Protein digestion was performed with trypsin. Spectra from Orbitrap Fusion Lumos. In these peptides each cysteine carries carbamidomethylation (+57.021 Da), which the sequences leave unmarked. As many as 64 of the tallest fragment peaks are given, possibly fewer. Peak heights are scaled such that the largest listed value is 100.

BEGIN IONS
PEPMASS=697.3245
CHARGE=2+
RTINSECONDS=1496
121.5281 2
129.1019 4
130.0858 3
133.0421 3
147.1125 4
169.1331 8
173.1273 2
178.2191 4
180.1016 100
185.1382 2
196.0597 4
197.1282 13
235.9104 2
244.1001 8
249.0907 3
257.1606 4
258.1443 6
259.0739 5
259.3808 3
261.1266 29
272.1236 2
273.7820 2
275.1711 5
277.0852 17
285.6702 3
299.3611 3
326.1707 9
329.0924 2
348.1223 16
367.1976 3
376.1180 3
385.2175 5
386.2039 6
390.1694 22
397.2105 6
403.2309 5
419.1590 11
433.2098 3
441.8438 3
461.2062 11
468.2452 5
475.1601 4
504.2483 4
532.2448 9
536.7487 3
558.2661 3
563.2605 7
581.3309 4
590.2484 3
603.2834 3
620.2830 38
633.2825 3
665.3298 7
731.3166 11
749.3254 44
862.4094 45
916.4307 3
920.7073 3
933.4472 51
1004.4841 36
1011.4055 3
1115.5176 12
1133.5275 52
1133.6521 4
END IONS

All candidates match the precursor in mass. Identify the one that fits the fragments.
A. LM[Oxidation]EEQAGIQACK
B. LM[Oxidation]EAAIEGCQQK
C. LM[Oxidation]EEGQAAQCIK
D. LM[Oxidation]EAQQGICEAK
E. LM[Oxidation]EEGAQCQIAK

Answer: B (LM[Oxidation]EAAIEGCQQK). Compare the matched b and y ions: 5 for A, 14 for B, 5 for C, 7 for D and 5 for E.

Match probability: 99%
Matched peaks: y1-18 129.1019; y1-17 130.0858; imm(C(cam)) 133.0421; y1 147.1125; b2-64 197.1282; M[Oxidation]E-28 internal 249.0907; y2-18 257.1606; y2-17 258.1443; M[Oxidation]E-18 internal 259.0739; b2 261.1266; EAA internal 272.1236; y2 275.1711; M[Oxidation]E internal 277.0852; b3-64 326.1707; M[Oxidation]EA internal 348.1223; y3-18 385.2175; y3-17 386.2039; b3 390.1694; b4-64 397.2105; y3 403.2309; M[Oxidation]EAA internal 419.1590; a4 433.2098; b4 461.2062; b5-64 468.2452; EGCQ internal 475.1601; a5 504.2483; b5 532.2448; y10-18^2 558.2661; y4 563.2605; b6-64 581.3309; y5 620.2830; precursor-64^2 665.3298; y6-18 731.3166; y6 749.3254; y7 862.4094; y8 933.4472; y9 1004.4841; y10-18 1115.5176; y10 1133.5275